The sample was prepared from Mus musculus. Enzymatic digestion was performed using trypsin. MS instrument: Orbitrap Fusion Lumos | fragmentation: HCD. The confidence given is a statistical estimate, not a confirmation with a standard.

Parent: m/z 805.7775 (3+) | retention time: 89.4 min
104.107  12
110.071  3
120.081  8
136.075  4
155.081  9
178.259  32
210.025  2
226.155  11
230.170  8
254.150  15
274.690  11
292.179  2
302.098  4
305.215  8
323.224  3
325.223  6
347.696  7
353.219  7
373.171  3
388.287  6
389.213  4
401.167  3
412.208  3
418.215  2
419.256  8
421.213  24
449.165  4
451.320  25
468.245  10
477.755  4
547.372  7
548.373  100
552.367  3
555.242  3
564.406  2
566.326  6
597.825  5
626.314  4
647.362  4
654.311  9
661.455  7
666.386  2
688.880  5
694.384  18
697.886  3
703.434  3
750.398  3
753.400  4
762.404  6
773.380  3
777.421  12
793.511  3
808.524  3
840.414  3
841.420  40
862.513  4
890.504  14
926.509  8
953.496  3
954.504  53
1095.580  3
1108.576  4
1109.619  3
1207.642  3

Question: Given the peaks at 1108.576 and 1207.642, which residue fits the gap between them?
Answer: The gap amounts to 99.066; the matching residue is valine (V) at residue mass 99.068.

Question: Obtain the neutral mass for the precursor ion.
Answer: By the relation M = (m/z − 1.00728) × 3, M is 2414.311 Da.

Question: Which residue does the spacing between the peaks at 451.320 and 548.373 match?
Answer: The residue mass of proline (P) is 97.053, which matches the gap of 97.053.

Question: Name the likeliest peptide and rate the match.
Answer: (+304.21)-NFQM(+15.99)IPGVVDGEFLPK(+304.21) (very high, 99%)

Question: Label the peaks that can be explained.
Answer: 451.320 = y1 | 548.373 = y2 | 274.690 = y2^2+ | 661.455 = y3 | 808.524 = y4 | 1109.619 = y7 | 419.256 = b1 | 566.326 = b2 | 694.384 = b3 | 841.420 = b4 | 954.504 = b5 | 1108.576 = b7 | 1207.642 = b8 | 777.421 = b4-CH4SO | 890.504 = b5-CH4SO | 666.386 = a3 | 926.509 = a5 | 155.081 = PG internal | 254.150 = PGV internal | 302.098 = DGE internal | 353.219 = PGVV internal | 401.167 = VDGE internal | 449.165 = DGEF internal | 468.245 = PGVVD internal | 120.081 = imm F | 305.215 = cleaved tag